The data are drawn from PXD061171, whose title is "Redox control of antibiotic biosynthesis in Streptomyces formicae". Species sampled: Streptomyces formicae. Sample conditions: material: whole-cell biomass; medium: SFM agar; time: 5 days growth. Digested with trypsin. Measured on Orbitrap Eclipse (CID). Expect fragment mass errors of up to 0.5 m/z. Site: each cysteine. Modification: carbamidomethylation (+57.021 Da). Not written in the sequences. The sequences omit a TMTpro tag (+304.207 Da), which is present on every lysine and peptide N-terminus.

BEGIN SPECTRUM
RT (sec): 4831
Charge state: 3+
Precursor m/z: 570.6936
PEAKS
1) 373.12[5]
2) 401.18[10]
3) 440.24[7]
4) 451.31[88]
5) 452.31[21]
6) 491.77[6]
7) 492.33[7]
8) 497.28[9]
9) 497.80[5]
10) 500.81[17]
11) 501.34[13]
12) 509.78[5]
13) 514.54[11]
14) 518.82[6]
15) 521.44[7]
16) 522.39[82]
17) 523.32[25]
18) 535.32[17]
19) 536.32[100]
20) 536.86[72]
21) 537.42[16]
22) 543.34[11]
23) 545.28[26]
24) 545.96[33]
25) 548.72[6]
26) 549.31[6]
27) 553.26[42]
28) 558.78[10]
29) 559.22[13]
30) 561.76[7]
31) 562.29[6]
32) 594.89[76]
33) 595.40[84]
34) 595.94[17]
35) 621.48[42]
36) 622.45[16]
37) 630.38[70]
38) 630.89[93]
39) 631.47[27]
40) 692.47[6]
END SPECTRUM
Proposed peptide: DIALVTTAVAK [0.50]; or LVSTELAAVAK [0.45]
Neutral mass: 1709.059 Da
Labelled peaks, taking the likeliest candidate: 451.31 is y1, 452.31 is y1+i, 497.28 is y7²⁺, 522.39 is y2, 523.32 is y2+i, 594.89 is b9²⁺, 621.48 is y3, 622.45 is y3+i, 630.38 is b10²⁺, 692.47 is y4